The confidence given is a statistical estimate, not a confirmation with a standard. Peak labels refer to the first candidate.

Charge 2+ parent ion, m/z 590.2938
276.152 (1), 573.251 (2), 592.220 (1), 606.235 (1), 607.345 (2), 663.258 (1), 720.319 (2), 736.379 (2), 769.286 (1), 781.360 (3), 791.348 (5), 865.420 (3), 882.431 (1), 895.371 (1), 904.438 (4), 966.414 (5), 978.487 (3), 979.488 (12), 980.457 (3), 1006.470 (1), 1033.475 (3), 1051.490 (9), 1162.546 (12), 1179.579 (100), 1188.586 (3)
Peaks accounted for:
y2 +EK 276.152
y5 +FAI 607.345
y6 +E 736.379
y7 +E 865.420
y8 +D 980.457
y9 +A 1051.490
b5 573.251
b6 +F 720.319
b7 +A 791.348
b8 +I 904.438
b9 +E 1033.475
p 1179.579
Proposed sequence: KADEEFAIEK (near certain, 99%)
Calculated mass: 1178.5819 Da; Precursor error: -7.5 ppm; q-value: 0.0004; Source protein: Vacuolar ATP synthase subunit E (PDIGIT_LOCUS1509, A0A9W4XH92); Position in protein: 37-46; Organism: Periconia digitata; Neutral mass: 1178.573 Da; Stretches of unproven order: none

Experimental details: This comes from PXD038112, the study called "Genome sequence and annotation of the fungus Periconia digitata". The sample is from Periconia digitata. Conditions of this sample: strain: Y3 (CNCM I-4278); material: mycelium. The digesting enzyme was trypsin. Instrument | timsTOF Pro.